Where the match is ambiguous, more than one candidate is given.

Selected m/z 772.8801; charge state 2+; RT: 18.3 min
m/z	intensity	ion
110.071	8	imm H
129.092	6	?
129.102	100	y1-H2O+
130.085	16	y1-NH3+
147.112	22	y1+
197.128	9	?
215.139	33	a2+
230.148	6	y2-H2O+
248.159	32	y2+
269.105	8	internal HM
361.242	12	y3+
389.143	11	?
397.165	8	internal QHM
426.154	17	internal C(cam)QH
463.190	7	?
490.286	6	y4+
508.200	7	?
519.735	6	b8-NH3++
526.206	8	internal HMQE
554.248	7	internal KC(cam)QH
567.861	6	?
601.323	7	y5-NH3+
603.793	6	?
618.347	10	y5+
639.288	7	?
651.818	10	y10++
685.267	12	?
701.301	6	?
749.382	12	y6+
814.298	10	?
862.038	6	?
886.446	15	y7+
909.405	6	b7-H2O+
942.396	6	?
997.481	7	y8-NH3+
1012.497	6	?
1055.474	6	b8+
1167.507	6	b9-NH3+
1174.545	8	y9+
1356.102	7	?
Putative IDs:
- ELKC(cam)QHMQELTK [99%]
Modified residues: carbamidomethylation on C4
Chemical formula: C64H109N19O21S2
Calculated mass: 1543.7487 Da
Mass error: -2.0 ppm
Share of listed intensity explained: 77%
Neutral mass: 1543.746 Da
Stretches of unproven order: E1-L2, C4-Q5

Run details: Fragmentation = HCD. Material: synthetic peptides.